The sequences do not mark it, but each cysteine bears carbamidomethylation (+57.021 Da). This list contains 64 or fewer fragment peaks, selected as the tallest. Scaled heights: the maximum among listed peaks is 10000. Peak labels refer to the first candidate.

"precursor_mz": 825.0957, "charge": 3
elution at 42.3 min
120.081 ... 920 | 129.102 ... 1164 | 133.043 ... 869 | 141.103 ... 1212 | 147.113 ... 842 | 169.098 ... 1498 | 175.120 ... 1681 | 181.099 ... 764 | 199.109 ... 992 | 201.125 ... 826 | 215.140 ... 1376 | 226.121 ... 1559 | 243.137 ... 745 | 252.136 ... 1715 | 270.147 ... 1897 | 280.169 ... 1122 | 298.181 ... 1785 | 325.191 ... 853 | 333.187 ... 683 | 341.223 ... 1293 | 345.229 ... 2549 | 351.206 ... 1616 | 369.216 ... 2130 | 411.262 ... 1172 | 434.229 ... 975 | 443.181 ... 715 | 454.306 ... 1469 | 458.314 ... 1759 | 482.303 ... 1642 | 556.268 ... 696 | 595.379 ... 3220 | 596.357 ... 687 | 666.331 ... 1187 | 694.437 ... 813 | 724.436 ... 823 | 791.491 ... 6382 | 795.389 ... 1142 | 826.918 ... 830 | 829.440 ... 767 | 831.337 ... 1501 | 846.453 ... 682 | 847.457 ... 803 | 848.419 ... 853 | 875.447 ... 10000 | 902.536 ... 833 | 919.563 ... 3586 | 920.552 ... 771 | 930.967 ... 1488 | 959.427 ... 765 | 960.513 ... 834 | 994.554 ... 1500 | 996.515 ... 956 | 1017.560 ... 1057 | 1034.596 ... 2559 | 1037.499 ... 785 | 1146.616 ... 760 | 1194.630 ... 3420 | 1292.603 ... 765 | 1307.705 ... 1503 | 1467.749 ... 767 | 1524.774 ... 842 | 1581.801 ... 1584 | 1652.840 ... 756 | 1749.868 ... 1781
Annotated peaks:
133.043	imm. C(cam)
141.103	a2
169.098	b2
175.120	y1
181.099	internal PT-18
199.109	internal PT
201.125	internal TV
215.140	internal LE-28
226.121	internal QP
243.137	internal LE
252.136	b3-18
270.147	b3
280.169	internal PTV-18
298.181	internal PTV
325.191	internal QPV
341.223	a4
345.229	y3
351.206	b4-18
369.216	b4
411.262	internal PTVI
454.306	a5
458.314	y4
482.303	b5
595.379	b6
694.437	y6
724.436	b7
791.491	y7
826.918	y15^2
875.447	y16^2
902.536	y8-17
919.563	y8
930.967	y17-18^2
996.515	y18^2
1017.560	y9-17
1034.596	y9
1194.630	y10
1307.705	y11
1467.749	y12
1524.774	y13
1581.801	y14
1652.840	y15
1749.868	y16
Match: APTVILEPAGGCLCDQPVHIAVR
Match confidence: 0.99
PTMs: only the fixed ones | Mass error: +1.4 ppm | Cleavages seen: 19 of 22 | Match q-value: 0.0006 | Organism: Mus musculus | Termini: one end was not made by the enzyme

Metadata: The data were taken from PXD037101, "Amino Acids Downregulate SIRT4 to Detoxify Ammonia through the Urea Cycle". The analysed material came from Mus musculus. Proteins were cut into peptides with trypsin. The measurements used Orbitrap Fusion Lumos as the mass spectrometer and HCD for fragmentation.